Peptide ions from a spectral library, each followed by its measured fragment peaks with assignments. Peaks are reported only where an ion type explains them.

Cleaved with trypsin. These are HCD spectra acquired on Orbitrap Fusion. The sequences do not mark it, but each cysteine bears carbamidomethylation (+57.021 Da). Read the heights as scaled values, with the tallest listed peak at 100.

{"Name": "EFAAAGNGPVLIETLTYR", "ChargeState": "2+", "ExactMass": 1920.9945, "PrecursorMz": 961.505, "ions": [[1503.813, 46, "y(14)"], [1432.774, 100, "y(13)"], [1415.742, 24, "y(13)-NH3"], [1375.749, 35, "y(12)"], [1261.712, 94, "y(11)"], [1204.690, 67, "y(10)"], [1008.570, 49, "y(8)"], [895.485, 62, "y(7)"], [782.405, 57, "y(6)"], [653.360, 38, "y(5)"], [439.228, 28, "y(3)"], [419.192, 28, "b(4)"], [401.181, 31, "b(4)-H2O"], [348.155, 52, "b(3)"], [338.181, 24, "y(2)"], [330.144, 49, "b(3)-H2O"], [277.118, 47, "b(2)"], [249.123, 32, "a(2)"], [175.118, 76, "y(1)"]]}
How sure: very high, 99%

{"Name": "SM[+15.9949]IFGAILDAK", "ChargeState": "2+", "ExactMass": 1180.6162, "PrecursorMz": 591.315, "ions": [[947.553, 40, "y(9)"], [834.471, 47, "y(8)"], [687.402, 29, "y(7)"], [559.318, 14, "parent-CH4SO^2"], [446.262, 15, "y(4)"], [389.217, 12, "internal IFGA"], [348.158, 30, "b(3)"], [242.149, 15, "internal GAI"], [235.074, 97, "b(2)"], [218.150, 21, "y(2)"], [201.123, 35, "y(2)-NH3"], [200.139, 13, "y(2)-H2O"], [171.076, 14, "b(2)-CH4SO"], [147.112, 50, "y(1)"], [130.086, 25, "y(1)-NH3"], [129.102, 45, "y(1)-H2O"], [120.081, 100, "imm. F"]]}
How sure: very high, 99%

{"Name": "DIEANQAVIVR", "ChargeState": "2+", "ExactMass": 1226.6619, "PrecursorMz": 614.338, "ions": [[999.557, 37, "y(9)"], [982.534, 5, "y(9)-NH3"], [981.550, 3, "y(9)-H2O"], [870.515, 39, "y(8)"], [853.489, 4, "y(8)-NH3"], [799.478, 33, "y(7)"], [782.450, 3, "y(7)-NH3"], [685.436, 13, "y(6)"], [557.377, 22, "y(5)"], [486.340, 14, "y(4)"], [429.198, 5, "b(4)"], [412.255, 9, "internal QAVI"], [387.272, 31, "y(3)"], [358.161, 18, "b(3)"], [314.146, 3, "internal ANQ"], [274.187, 11, "y(2)"], [243.134, 4, "internal IE"], [229.118, 41, "b(2)"], [215.139, 6, "internal IE-CO"], [201.123, 100, "a(2)"], [201.087, 3, "internal EA"], [186.087, 4, "internal AN"], [175.119, 16, "y(1)"], [173.092, 3, "internal EA-CO"], [171.113, 3, "internal AV"]]}
How sure: very high, 99%

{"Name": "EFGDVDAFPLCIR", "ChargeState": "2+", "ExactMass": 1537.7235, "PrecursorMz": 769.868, "ions": [[1262.617, 18, "y(11)"], [1205.593, 8, "y(10)"], [1090.572, 19, "y(9)"], [991.504, 69, "y(8)"], [876.476, 39, "y(7)"], [805.439, 34, "y(6)"], [658.371, 100, "y(5)"], [645.250, 12, "b(6)-H2O"], [594.301, 7, "y(10)-H2O^2"], [530.225, 10, "b(5)-H2O"], [449.168, 7, "b(4)"], [448.233, 9, "y(3)"], [431.157, 37, "b(4)-H2O"], [387.150, 5, "internal GDVD"], [320.125, 9, "internal FGD"], [288.203, 6, "y(2)"], [277.118, 8, "b(2)"], [259.108, 26, "b(2)-H2O"], [249.123, 35, "a(2)"], [215.103, 8, "internal DV"], [187.107, 4, "internal DV-CO"], [175.119, 11, "y(1)"]]}
How sure: very high, 99%